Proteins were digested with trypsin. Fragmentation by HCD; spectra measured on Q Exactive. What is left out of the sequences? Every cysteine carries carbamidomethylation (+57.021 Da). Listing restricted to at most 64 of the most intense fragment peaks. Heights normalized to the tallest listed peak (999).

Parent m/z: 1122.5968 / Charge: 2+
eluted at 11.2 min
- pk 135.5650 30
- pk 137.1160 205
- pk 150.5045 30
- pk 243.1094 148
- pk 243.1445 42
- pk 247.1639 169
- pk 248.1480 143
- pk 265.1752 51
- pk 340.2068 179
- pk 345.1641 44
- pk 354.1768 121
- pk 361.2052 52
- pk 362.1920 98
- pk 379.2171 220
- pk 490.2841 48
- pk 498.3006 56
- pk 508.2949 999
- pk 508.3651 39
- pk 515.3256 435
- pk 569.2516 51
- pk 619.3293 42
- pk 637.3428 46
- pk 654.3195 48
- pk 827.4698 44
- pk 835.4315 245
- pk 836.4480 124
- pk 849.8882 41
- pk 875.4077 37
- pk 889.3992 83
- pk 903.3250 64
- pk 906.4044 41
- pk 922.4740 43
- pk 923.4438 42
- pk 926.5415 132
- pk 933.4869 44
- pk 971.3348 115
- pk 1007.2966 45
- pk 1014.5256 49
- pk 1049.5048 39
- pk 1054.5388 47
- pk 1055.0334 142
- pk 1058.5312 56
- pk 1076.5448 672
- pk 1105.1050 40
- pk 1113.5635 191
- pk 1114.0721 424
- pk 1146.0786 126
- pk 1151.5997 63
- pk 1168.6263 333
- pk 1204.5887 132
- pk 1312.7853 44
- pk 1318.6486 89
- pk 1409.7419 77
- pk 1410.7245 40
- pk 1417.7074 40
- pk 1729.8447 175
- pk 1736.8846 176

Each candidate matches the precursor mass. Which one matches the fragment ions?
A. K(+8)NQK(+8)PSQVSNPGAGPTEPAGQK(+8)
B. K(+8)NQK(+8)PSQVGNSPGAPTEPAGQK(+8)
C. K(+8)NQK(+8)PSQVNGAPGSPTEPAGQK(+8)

Chosen: C (K(+8)NQK(+8)PSQVNGAPGSPTEPAGQK(+8)).

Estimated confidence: 99%
Peak identities: 137.1160 y1-H2O | 243.1094 NQ internal | 265.1752 y2-H2O | 340.2068 y3 | 354.1768 PAGQ internal | 361.2052 b3-H2O | 362.1920 b3-NH3 | 379.2171 b3 | 498.3006 b4-NH3 | 508.2949 y5 | 515.3256 b4 | 569.2516 PGSPTE internal | 619.3293 y6-H2O | 637.3428 y6 | 827.4698 b7 | 835.4315 y8 | 922.4740 y9 | 926.5415 b8 | 933.4869 y19^2+ | 1054.5388 y21^2+ | 1058.5312 y11-H2O | 1076.5448 y11 | 1114.0721 prec-NH3^2+ | 1151.5997 b11-NH3 | 1168.6263 b11 | 1204.5887 y13 | 1318.6486 y14 | 1409.7419 b14 | 1417.7074 y15 | 1729.8447 y18 | 1736.8846 b17